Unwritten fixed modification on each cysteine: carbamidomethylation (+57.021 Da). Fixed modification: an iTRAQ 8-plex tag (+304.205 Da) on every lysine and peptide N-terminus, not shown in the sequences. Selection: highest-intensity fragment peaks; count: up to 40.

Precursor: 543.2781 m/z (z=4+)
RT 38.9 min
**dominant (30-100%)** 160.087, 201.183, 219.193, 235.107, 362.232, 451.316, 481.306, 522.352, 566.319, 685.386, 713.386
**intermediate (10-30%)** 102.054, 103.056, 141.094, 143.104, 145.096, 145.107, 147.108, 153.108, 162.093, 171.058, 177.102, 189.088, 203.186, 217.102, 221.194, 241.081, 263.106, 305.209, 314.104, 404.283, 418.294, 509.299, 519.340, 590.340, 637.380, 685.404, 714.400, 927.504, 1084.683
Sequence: GFGFVDFNSEEDAK
Match probability: 0.99
Chemical formula: C84[13C]14H144N22[15N]2O31
Calculated monoisotopic mass: 2169.0840 Da
Precursor error: -0.3 ppm
Bond coverage: 7 of 13
Protein: Nucleolin (Ncl, P09405)
Residues: 608-621
Taxon: Mus musculus
Observed mass: 2169.083 Da
Matched peaks: Imm-E = 102.054, intact tag = 305.209, b1 = 362.232, y1 = 451.316, a2 = 481.306, b2 = 509.299, y2 = 522.352, b3 = 566.319, y3 = 637.380, b4 = 713.386

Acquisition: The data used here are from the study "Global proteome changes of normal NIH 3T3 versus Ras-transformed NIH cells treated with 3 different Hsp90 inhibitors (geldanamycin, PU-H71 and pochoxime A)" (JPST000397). The specimen is from Mus musculus. Conditions of this sample: material: cultured fibroblast cells; time: 24 h treatment; medium: DMEM with 10% fetal bovine serum; mixed in run: normal NIH-3T3 and Ras-transformed NIH-3T3 cells treated with vehicle (DMSO), geldanamycin, PU-H71 or pochoxime A. Digested with trypsin. Data acquired on TripleTOF 5600.